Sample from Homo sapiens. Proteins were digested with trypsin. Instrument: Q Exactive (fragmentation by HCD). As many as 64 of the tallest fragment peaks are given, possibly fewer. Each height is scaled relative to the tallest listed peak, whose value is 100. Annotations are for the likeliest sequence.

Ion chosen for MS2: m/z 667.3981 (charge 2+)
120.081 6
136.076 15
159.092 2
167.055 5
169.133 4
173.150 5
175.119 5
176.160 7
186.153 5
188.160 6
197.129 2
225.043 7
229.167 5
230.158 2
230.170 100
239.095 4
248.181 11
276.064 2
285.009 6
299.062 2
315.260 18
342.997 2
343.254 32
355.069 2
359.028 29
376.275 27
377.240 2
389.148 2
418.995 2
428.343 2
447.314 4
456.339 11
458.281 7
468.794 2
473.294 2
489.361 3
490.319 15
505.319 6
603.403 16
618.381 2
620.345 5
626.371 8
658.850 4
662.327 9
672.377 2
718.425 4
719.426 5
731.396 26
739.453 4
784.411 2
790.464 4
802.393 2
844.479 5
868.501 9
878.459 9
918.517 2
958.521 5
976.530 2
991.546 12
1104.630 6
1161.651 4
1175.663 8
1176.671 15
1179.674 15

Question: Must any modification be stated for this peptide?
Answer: Reportable modification: yes; a TMT 6/10/11-plex tag on the N-terminus, carbamidomethylation on C3 and a TMT 6/10/11-plex tag on K7.

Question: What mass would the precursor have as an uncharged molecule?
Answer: From (m/z − 1.00728) × 2 we get 1332.782 Da.

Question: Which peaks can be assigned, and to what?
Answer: y1 at 376.275, y2 at 490.319, y3 at 603.403, y4 at 718.425, y5 at 878.459, y6 at 991.546, b1 at 343.254, b2 at 456.339, b4 at 731.396, b5 at 844.479, b6 at 958.521, y2-NH3 at 473.294, a1 at 315.260, a2 at 428.343, internal-LC[Carbamidomethyl]D at 389.148, intact tag at 230.170

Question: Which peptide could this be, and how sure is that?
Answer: [TMT6plex]-LLC[Carbamidomethyl]DINK[TMT6plex] (confidence 99%)

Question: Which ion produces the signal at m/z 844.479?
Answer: m/z 844.479 is b5: the first 5 residues (LLCDI), charge 1+.

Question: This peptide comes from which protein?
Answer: Zinc finger FYVE domain-containing protein 16 (ZFYVE16, Q7Z3T8), residues 1000 to 1006.